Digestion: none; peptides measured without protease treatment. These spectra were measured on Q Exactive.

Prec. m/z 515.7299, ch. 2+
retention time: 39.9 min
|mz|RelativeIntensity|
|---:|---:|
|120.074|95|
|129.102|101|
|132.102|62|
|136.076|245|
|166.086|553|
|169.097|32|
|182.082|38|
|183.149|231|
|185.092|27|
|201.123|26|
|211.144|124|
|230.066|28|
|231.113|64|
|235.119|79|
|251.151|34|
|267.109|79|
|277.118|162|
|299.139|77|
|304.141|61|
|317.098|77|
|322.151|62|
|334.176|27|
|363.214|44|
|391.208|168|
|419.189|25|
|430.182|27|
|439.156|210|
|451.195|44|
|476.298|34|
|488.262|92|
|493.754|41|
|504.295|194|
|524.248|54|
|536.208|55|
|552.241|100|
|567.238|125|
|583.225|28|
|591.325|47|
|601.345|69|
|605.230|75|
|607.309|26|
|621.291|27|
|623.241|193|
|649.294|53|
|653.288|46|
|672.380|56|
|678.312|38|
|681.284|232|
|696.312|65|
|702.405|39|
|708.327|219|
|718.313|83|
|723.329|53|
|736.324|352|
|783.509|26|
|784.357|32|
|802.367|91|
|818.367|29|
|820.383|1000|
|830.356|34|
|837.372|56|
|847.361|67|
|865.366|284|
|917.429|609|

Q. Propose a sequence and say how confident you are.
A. SPHEGDLEF, probability 0.99

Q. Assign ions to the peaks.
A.
166.086: y_1
185.092: b_2
277.118: y_2-H2O
304.141: b_3-H2O
322.151: b_3
439.156: internal HEGD
451.195: b_4
536.208: internal PHEGD
605.230: b_6-H2O
623.241: b_6
649.294: internal PHEGDL
708.327: a_7
718.313: b_7-H2O
736.324: b_7
837.372: a_8
847.361: b_8-H2O
865.366: b_8

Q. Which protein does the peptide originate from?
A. Serine/threonine-protein kinase VRK3 (VRK3, Q8IV63), residues 348 to 356.

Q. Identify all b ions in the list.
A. b2, b3, b4, b6, b7 and b8.

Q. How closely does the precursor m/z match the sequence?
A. The calculated m/z equals 515.7274; accordingly, the error equals +4.8 ppm.

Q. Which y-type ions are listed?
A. y1.